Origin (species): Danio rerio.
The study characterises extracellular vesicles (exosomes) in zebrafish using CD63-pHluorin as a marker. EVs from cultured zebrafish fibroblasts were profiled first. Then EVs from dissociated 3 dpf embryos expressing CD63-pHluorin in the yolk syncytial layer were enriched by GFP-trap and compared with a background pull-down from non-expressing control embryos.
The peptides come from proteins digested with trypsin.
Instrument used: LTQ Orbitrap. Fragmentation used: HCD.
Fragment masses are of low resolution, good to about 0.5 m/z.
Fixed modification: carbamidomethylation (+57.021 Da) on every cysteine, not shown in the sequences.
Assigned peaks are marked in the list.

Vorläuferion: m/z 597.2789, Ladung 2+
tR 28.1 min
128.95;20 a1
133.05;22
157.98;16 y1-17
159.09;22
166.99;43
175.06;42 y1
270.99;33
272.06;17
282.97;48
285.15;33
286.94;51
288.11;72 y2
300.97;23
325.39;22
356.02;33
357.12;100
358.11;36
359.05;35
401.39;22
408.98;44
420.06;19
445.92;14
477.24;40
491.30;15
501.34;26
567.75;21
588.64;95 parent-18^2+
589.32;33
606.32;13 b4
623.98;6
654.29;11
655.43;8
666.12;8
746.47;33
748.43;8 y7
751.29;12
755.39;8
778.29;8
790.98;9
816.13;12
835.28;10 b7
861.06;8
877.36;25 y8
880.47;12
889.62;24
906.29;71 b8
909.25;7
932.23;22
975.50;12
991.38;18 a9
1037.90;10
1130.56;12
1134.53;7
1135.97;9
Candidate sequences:
1. RCECASAALR	0.99
Mods: only the fixed ones; Theoretical neutral mass: 1192.5441 Da; Mass error: -0.7 ppm; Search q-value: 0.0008; From protein: Laminin alpha 4 (lama4, Q2TJF5); Species: Danio rerio